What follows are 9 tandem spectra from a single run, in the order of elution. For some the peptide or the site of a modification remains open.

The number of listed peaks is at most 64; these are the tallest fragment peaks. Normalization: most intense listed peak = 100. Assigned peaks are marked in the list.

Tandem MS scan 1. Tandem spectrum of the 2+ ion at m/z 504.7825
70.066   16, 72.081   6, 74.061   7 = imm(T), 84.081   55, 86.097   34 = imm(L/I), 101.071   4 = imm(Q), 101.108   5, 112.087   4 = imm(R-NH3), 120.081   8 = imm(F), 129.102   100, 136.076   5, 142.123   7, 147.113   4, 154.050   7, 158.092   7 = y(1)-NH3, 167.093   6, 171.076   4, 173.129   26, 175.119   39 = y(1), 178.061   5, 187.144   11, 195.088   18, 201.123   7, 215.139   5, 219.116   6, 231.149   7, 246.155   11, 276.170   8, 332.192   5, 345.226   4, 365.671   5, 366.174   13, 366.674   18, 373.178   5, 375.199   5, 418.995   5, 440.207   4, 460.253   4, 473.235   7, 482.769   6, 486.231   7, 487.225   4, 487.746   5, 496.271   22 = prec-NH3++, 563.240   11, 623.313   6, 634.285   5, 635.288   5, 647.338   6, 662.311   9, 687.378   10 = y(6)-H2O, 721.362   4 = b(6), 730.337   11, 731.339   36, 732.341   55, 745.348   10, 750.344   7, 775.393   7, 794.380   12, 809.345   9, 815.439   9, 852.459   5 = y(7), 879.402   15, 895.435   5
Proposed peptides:
* RFTQSTLR: weak, 40%

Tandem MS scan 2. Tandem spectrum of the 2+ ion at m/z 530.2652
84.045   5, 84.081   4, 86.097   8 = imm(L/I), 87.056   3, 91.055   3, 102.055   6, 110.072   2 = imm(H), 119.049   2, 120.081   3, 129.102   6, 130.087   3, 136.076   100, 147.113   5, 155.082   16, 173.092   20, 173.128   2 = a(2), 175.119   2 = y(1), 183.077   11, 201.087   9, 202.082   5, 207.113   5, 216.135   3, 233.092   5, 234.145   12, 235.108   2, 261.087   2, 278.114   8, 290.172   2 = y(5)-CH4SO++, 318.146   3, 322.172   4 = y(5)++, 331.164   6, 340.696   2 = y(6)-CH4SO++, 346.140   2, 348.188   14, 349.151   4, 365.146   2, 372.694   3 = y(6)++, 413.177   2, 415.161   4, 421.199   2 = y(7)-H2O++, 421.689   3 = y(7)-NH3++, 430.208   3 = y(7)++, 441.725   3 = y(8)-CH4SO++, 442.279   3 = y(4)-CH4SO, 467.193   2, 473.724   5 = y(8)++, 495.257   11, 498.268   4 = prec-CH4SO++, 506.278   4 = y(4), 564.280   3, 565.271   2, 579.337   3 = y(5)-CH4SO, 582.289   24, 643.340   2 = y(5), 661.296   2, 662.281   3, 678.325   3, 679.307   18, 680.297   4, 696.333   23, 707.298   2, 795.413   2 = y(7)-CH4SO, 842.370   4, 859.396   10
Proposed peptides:
* LSDTHAM[+15.9949]LR: strong, 90%
Chemical formula: C43H74N14O15S

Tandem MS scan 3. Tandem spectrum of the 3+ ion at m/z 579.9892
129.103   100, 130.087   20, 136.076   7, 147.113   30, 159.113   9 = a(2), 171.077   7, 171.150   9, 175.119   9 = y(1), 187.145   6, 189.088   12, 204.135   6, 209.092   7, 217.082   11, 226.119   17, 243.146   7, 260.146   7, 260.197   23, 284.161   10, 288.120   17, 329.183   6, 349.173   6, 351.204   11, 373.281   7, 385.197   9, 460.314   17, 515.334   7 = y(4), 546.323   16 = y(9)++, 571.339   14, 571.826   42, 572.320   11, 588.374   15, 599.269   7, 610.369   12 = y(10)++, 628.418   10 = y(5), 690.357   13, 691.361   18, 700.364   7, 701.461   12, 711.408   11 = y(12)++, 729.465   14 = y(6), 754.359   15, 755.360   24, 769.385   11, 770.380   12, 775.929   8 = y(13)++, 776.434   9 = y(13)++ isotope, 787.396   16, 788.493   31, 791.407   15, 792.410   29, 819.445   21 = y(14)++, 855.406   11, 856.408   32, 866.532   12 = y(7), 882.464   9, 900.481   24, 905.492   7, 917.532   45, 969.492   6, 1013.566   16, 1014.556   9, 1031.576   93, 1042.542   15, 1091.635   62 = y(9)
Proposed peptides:
* VSEAMKPQHTLNLLR at M+1: very strong, 99%
Chemical formula: C75H129N23O22S

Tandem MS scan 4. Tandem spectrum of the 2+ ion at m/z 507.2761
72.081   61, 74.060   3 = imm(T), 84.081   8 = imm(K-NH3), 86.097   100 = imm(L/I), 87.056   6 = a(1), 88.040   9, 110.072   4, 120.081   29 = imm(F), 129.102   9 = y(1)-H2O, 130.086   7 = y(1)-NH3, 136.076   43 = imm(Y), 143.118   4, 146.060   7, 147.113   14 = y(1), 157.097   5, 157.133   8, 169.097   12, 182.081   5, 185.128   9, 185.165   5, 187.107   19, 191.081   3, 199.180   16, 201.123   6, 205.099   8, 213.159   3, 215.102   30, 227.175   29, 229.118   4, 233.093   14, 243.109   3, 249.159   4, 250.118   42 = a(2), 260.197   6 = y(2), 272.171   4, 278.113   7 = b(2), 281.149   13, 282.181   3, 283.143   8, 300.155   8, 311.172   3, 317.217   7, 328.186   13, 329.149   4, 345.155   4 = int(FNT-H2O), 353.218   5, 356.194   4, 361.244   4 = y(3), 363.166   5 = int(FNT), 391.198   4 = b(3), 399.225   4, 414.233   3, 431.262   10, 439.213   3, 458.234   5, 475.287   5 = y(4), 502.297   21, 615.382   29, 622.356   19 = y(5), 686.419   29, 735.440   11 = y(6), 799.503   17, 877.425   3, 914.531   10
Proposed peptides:
* NYIFNTIK at M+1: strong, 90%
Chemical formula: C48H73N11O13

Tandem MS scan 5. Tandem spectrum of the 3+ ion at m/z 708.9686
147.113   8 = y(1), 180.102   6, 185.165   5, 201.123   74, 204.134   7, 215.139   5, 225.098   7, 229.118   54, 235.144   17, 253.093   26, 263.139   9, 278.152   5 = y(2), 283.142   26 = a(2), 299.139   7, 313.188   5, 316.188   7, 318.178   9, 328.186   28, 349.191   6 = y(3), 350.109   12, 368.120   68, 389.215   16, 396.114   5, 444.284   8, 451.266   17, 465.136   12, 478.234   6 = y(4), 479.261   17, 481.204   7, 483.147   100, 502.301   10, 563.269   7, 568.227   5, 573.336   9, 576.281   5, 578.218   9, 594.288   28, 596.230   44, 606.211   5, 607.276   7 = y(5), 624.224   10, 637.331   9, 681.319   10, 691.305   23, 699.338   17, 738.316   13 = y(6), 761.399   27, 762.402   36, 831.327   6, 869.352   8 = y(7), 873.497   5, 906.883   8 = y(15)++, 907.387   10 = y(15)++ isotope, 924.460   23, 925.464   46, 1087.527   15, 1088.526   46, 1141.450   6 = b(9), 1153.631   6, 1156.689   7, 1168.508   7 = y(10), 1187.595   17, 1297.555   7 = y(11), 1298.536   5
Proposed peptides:
* FYSQYHEADLMMEEAMK at M+2: strong, 90%
Chemical formula: C93H135N21O30S3

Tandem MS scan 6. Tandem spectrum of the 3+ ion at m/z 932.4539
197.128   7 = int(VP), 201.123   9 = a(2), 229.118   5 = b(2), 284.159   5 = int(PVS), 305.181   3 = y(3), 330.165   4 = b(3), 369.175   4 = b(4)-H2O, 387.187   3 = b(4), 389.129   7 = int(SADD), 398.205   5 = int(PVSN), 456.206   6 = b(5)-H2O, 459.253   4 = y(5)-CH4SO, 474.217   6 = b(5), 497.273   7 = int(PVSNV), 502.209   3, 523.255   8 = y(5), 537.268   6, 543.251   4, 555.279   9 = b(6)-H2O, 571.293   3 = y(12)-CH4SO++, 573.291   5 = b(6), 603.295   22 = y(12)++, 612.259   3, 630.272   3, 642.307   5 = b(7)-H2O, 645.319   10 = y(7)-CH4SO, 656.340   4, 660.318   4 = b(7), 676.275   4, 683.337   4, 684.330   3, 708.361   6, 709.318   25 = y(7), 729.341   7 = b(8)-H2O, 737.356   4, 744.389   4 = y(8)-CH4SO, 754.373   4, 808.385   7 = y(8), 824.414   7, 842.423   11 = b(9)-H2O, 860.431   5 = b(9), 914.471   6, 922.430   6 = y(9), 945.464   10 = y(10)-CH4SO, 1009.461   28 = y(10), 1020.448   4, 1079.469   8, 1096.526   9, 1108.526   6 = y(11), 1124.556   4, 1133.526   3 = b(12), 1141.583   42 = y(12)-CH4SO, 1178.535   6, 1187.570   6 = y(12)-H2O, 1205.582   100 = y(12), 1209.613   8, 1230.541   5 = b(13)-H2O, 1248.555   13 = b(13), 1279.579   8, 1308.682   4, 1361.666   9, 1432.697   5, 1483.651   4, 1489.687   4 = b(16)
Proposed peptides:
* DLTGSVSSISADDIAGVPVSNVGEAM[+15.9949]TGK at M+2: very strong, 99%
Chemical formula: C115H193N31O47S

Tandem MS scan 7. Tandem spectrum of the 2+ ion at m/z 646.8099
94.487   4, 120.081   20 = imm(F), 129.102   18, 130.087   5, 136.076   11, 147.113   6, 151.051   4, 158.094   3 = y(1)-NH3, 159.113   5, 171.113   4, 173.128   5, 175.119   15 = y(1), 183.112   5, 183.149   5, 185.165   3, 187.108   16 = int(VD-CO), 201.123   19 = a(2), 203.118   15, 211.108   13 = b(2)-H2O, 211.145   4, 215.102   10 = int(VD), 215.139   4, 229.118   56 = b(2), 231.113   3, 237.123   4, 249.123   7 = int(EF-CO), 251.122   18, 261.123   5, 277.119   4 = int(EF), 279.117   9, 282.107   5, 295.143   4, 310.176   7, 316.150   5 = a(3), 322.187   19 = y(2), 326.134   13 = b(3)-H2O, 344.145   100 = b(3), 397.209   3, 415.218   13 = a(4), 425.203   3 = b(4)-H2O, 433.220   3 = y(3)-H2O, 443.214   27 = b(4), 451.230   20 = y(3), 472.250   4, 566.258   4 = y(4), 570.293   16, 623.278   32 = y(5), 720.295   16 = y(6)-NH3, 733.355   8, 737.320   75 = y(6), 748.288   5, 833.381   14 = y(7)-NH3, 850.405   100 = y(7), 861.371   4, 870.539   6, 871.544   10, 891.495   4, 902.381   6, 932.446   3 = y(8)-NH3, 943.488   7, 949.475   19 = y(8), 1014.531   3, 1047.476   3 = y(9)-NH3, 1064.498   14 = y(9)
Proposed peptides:
* [+27.9949]-TVDVLNGDEFR: weak, 50%
* T[+27.9949]VDVLNGDEFR: very weak, 35%

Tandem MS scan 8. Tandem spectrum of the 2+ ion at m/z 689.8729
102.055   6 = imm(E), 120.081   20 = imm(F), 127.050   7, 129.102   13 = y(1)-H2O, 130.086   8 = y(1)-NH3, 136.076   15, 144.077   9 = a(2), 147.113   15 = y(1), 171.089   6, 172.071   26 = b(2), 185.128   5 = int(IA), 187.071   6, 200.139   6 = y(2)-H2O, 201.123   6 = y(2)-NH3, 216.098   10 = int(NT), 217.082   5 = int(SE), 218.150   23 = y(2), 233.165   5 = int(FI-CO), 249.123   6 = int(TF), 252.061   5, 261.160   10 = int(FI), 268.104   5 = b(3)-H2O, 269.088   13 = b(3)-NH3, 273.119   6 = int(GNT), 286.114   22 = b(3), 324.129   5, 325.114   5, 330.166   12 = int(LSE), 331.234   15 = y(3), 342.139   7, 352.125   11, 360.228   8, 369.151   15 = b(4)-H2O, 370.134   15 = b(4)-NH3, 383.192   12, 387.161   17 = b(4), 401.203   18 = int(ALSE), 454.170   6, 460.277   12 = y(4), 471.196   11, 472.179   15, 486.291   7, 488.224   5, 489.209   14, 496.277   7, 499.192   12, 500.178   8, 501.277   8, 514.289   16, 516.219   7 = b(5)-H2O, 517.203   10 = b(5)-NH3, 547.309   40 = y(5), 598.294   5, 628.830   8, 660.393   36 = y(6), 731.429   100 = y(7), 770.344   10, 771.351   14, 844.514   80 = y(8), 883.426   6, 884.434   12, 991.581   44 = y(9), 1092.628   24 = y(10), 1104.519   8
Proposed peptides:
* NGNTFIALSEIAK at M+1: very strong, 99%
Chemical formula: C61H100N16O20

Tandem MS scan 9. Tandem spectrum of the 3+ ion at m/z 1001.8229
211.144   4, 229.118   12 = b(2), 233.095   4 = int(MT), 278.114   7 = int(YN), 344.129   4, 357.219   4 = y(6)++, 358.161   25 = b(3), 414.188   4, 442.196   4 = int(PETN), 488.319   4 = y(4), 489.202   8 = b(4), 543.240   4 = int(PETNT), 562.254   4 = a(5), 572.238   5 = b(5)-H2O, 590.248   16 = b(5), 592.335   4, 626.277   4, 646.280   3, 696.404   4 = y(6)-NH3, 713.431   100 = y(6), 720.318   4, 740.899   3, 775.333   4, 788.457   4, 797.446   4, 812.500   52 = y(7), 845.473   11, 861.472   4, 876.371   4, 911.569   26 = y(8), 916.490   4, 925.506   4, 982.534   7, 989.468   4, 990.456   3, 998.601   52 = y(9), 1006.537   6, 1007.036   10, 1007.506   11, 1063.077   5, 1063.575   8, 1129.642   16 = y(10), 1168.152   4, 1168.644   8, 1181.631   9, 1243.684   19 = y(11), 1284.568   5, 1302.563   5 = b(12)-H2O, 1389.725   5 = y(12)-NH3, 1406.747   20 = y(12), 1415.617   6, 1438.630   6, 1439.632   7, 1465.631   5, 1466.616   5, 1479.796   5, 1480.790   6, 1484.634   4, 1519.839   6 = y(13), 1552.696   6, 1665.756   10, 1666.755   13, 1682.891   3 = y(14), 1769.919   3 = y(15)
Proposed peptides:
* DLEMTPETNTTSYIYNMSVVPQTLVR at M+1: very strong, 98%
Chemical formula: C130H208N32O45S2

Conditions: Sample from Segatella baroniae B14. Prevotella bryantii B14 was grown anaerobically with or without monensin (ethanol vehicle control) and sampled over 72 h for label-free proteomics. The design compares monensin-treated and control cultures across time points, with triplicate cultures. Digest: trypsin. The spectra come from Q Exactive HF, and fragmentation was by HCD.